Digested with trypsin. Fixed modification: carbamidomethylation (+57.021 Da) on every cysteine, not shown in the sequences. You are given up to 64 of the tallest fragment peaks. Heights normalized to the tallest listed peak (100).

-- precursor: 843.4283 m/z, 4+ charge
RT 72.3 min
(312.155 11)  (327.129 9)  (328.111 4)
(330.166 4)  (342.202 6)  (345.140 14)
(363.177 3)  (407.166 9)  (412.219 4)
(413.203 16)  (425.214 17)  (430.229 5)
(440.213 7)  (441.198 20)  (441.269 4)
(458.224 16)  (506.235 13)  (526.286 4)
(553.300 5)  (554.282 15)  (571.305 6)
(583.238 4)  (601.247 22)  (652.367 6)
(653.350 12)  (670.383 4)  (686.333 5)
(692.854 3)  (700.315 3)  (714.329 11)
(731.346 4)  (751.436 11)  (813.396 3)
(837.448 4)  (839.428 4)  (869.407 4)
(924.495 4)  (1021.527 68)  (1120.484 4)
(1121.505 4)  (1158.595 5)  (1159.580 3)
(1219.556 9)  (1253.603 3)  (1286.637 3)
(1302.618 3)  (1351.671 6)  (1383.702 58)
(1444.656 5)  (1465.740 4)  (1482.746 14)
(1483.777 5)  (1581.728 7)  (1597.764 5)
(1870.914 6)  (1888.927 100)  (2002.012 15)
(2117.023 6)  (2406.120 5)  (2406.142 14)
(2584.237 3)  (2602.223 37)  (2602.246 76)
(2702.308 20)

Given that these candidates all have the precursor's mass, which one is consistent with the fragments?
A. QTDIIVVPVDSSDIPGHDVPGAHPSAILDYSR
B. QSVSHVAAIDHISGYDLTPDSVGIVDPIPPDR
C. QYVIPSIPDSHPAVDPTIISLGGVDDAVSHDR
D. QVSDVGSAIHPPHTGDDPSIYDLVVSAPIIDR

A. Ion types: b and y; matched: 17 for A, 0 for B, 0 for C and 0 for D.

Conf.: confident, 99%
Ion assignments:
425.214 y3+
837.448 y7+
924.495 y8+
1021.527 y9+
1158.595 y10+
1286.637 y12+
1383.702 y13+
2002.012 y19+
2117.023 y20+
2406.142 y23+
2602.246 y25+
345.140 b3+
458.224 b4+
571.305 b5+
670.383 b6+
1482.746 b14+
1888.927 b18+
2584.237 y25-H2O+
327.129 b3-H2O+
328.111 b3-NH3+
440.213 b4-H2O+
441.198 b4-NH3+
553.300 b5-H2O+
554.282 b5-NH3+
652.367 b6-H2O+
653.350 b6-NH3+
751.436 b7-H2O+
1351.671 b13-H2O+
1465.740 b14-NH3+
1870.914 b18-H2O+
430.229 a4+
312.155 int. PVD
330.166 int. TDI
342.202 int. DII
363.177 int. PGAH
407.166 int. PGHD
413.203 int. SDIP
441.269 int. DIIV
506.235 int. PGHDV
601.247 int. PVDSSD